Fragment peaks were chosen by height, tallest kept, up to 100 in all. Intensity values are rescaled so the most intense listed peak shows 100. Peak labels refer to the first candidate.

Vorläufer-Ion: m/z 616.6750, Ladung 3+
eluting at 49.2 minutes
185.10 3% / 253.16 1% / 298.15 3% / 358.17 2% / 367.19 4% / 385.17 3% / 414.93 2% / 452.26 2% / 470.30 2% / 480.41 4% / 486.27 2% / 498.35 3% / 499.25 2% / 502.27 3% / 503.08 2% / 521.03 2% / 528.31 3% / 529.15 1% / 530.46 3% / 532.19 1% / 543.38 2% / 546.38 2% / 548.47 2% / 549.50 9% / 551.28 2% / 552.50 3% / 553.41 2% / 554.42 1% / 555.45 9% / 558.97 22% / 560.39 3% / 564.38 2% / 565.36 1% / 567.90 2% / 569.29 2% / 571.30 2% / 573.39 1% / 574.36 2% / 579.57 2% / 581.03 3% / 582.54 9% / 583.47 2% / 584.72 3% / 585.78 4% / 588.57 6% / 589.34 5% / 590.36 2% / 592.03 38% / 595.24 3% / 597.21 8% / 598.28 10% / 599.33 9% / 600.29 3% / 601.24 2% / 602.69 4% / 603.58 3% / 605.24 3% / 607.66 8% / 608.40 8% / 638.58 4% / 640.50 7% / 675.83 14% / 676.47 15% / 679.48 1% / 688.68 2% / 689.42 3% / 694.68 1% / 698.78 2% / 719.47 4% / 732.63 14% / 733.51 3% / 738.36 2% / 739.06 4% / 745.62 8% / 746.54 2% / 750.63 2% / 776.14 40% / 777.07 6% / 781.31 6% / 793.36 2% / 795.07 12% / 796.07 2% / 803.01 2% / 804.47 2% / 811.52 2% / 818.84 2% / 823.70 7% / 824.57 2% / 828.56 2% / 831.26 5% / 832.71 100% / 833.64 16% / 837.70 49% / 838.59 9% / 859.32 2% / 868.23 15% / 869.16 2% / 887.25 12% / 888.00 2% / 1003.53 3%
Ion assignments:
597.21 → y11++
640.50 → y12++ +S
675.83 → y13++ +A
732.63 → y14++ +I
776.14 → y15++ +S
832.71 → y16++ +L
555.45 → y16+++
868.23 → y17++ +A
185.10 → b2+ +LA
298.15 → b3+ +L
385.17 → b4+ +S
498.35 → b5+ +I
569.29 → b6+ +A
837.70 → b16++
558.97 → b16+++
887.25 → b17++ +V
592.03 → b17+++
549.50 → y16-H2O+++
367.19 → b4-H2O+
480.41 → b5-H2O+
Best candidate: LALSIASGLAHLHM(ox)EIVG
Match confidence: very strong
Molecular formula: C82H138N22O24S
Calculated mass: 1846.9975 Da
Precursor mass error: +3.1 ppm
Share of listed intensity explained: 56%
Observed mass: 1847.003 Da
Order not fixed by the main ion series: G8-I16

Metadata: Sample conditions: run type: standard; material: synthetic tryptic peptide pool. Instrument = Orbitrap Fusion ETD; fragmentation = CID. MS2 resolution: low (0.5 m/z tolerance). The sample consists of synthetic peptides.